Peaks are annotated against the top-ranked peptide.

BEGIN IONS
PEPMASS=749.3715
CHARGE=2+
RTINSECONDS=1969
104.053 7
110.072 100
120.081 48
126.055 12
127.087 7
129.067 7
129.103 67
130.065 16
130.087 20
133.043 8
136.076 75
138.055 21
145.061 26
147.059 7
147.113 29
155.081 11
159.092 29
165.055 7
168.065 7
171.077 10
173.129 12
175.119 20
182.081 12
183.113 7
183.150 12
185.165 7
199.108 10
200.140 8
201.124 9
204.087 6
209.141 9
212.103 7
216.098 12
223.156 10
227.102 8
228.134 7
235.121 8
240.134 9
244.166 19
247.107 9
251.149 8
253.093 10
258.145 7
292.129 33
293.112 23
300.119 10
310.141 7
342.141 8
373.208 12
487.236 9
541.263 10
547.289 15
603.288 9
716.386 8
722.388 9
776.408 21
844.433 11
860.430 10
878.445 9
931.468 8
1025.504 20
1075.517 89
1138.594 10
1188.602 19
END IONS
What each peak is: y1 +Y at 182.081 | y2 +Q at 310.141 | y7 at 878.445 | y8 +F at 1025.504 | y9 +L at 1138.594 | b2 +SG at 145.061 | b3 +A at 216.098 | b8 at 776.408 | b11 +PSD at 1075.517 | b12 +I at 1188.602 | y2-H2O at 292.129 | y2-NH3 at 293.112 | y7-H2O at 860.430 | b5-H2O at 342.141 | internal GSL-H2O at 240.134 | internal GSL at 258.145 | internal PSD at 300.119 | internal PSDIQ at 541.263 | Imm-F at 120.081 | Imm-Y at 136.076
Rank 1: SGAGSLFRPSDIQY 0.99
Calculated monoisotopic mass: 1496.7260 Da | Error: +1.7 ppm | Backbone bonds with an ion: 9 of 13 | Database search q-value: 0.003 | Protein: Tyrosinase copper-binding domain-containing protein (M513_03173, A0A085N949) | Residues: 269-282 | Neutral mass: 1496.728 Da

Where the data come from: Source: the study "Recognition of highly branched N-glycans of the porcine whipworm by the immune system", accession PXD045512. Biological source: Trichuris suis. Proteolysis was carried out with trypsin. Tandem mass spectra were obtained on Q Exactive.